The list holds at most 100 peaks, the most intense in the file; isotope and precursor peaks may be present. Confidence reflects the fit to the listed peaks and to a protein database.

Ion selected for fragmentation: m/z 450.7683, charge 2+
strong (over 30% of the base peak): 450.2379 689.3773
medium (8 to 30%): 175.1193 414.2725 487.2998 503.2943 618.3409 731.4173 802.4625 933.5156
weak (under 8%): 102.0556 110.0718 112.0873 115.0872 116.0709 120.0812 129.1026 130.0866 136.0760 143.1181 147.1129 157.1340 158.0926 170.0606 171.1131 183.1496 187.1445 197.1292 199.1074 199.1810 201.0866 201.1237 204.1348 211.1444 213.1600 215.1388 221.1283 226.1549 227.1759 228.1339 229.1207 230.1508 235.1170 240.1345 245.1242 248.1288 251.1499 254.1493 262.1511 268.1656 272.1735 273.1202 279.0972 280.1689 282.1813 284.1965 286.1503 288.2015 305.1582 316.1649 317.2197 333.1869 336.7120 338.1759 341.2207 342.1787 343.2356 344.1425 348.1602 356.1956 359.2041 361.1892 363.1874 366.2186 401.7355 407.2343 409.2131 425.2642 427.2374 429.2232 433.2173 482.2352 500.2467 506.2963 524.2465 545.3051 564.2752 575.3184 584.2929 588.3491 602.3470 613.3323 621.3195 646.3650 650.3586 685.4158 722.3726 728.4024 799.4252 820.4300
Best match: KPSTKPSR (prob. 90%)
PTMs: none
Molecular formula: C38H69N13O12
Calculated mass: 899.5189 Da
Annotation:
112.0873,imm(R-NH3)
158.0926,y1-NH3
175.1193,y1
199.1074,b4-NH3++
226.1549,b2
245.1242,y2-NH3
262.1511,y2
342.1787,y3-NH3
359.2041,y3
487.2998,y4
588.3491,y5

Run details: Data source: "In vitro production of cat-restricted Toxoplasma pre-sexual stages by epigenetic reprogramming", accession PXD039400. The study covers Homo sapiens and Toxoplasma gondii RH. Sample conditions: strain: RH AP2XII-1 mAID / AP2XI-2 mAID; material: infected human foreskin fibroblast cells; genotype: AP2XII-1 and AP2XI-2 conditional double knockdown (auxin-inducible degron); treatment: indole-3-acetic acid (AP2 depletion); time: 48 h; medium: DMEM with 10% fetal bovine serum. Protein cleavage by trypsin. MS instrument: Q Exactive HF.